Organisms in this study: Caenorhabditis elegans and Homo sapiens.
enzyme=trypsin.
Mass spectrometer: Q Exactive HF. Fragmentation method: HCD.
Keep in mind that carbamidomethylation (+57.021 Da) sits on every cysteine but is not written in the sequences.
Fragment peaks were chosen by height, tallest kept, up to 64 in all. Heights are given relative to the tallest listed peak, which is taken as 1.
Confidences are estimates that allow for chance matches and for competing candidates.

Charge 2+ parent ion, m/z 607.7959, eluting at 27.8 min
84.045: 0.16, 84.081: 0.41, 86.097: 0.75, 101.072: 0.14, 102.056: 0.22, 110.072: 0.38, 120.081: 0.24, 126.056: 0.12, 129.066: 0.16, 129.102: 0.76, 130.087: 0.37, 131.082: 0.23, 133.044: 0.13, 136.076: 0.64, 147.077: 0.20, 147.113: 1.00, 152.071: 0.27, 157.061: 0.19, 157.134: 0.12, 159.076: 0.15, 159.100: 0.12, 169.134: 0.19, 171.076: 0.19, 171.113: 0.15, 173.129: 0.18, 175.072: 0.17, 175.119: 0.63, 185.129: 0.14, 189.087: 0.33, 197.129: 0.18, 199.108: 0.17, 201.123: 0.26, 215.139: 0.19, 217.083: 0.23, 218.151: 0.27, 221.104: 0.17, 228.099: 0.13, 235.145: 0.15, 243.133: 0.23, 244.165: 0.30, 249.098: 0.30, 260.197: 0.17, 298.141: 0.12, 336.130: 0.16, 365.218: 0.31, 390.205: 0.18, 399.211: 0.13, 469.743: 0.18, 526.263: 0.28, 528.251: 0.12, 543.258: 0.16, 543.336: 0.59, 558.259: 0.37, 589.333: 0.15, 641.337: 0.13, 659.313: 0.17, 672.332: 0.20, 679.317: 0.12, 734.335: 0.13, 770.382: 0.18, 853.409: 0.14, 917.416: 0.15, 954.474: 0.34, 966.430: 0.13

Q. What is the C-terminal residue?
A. R, arginine.

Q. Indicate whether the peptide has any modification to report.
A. Affirmative: oxidation on M4.

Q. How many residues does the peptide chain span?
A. Residue count: 10.

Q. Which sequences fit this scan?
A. VPTM(+15.99)EIESHR
Reliability: confident, 99%

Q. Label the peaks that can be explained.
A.
| m/z | ion |
|---|---|
| 86.10 | imm. L/I |
| 175.12 | y1+ |
| 110.07 | imm. H |
| 558.26 | y9++ |
| 526.26 | y9-CH4SO++ |
| 102.06 | imm. E |
| 169.13 | a2+ |
| 197.13 | b2+ |
| 770.38 | y6+ |
| 84.05 | imm. E-H2O |
| 917.42 | y7+ |
| 641.34 | y5+ |
| 399.21 | y3+ |
| 528.25 | y4+ |